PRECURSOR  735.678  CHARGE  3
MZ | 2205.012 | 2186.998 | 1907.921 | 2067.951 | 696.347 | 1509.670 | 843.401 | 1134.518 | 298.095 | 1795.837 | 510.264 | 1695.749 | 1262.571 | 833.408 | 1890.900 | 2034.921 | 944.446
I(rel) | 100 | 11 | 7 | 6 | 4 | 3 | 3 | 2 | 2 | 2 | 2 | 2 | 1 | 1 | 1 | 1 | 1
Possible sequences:
1) HC[Carbamidomethyl]ISVVHN[Deamidated]GQQTAFDFTSR: very likely
Elemental formula: C94H141N29O31S
Explained intensity: 88%
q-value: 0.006
Protein match: LLGL scribble cell polarity complex component 2 (Llgl2, Q3TJ91)
Precursor neutral mass: 2204.012 Da
Order not fixed by the main ion series: I3-V6, N8-Q11, A13-D15, F16-R19
Assignments: 298.095: b2, 510.264: y4, 696.347: b6, 833.408: b7, 843.401: y7, 944.446: y8, 1509.670: y13, 1695.749: b15, 1890.900: y17-17, 1907.921: y17, 2067.951: y18, 2205.012: precursor

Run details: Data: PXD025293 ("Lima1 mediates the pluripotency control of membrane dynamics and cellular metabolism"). The sample derives from Mus musculus. Digest: trypsin. Instrument: timsTOF Pro. Fragment peaks have been charge-reduced to 1+ wherever their charge could be determined.